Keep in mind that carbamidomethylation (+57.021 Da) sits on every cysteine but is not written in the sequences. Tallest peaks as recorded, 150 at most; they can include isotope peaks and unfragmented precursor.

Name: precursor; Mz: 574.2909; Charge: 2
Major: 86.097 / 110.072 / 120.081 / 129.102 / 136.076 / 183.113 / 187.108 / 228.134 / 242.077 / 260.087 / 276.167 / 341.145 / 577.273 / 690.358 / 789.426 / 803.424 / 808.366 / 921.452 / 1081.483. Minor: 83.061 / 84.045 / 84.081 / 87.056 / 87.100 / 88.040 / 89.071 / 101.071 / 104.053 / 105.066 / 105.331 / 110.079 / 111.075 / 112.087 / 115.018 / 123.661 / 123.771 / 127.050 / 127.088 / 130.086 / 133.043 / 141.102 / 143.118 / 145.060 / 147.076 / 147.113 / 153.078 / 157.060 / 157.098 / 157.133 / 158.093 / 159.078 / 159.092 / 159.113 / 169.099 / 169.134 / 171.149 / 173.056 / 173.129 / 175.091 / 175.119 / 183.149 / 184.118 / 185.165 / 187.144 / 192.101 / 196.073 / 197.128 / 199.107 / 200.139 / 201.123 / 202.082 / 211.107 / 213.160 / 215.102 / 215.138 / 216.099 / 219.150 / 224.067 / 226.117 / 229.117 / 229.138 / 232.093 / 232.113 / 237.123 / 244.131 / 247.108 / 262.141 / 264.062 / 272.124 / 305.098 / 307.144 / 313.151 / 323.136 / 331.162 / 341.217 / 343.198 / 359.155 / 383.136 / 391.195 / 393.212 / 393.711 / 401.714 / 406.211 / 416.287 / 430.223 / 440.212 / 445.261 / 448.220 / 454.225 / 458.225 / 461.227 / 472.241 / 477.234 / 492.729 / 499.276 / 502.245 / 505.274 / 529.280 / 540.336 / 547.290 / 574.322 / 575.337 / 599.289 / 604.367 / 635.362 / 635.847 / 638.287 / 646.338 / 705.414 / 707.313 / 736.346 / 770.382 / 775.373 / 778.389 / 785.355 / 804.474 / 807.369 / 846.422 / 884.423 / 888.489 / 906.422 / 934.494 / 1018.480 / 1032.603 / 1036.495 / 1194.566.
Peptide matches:
  DGSVVLWDTR [almost certain]
Modifications: none
Precursor mass error: +0.3 ppm
Bonds covered: 8 of 9
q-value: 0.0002
Source protein: Uncharacterized protein (NEMVEDRAFT_v1g218450, A7SW82)
Protein positions: 170-179
Observed mass: 1146.567 Da
Explained peaks:
L/I immonium	86.10
L/I immonium 13C	87.10
a1	88.04
R-NH3 immonium	112.09
a2	145.06
y1-NH3	158.09
W immonium	159.09
internal SV-CO	159.11
internal SV-H2O	169.10
b2	173.06
y1	175.12
internal VL-CO	185.17
internal SV	187.11
internal VL	213.16
internal GSV-H2O	226.12
a3	232.09
b3-H2O	242.08
internal GSV	244.13
b3	260.09
y2	276.17
a4	331.16
b4-H2O	341.15
internal GSVV	343.20
b4	359.16
y3	391.20
b5-H2O	440.21
b5	458.23
y4	577.27
y5	690.36
y6	789.43
y7	888.49

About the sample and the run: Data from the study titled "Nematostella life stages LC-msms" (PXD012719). Derived from Nematostella vectensis. Digested with trypsin. Acquisition was done on Q Exactive. Fragment m/z values are singly charged equivalents where a charge could be assigned, and as recorded otherwise.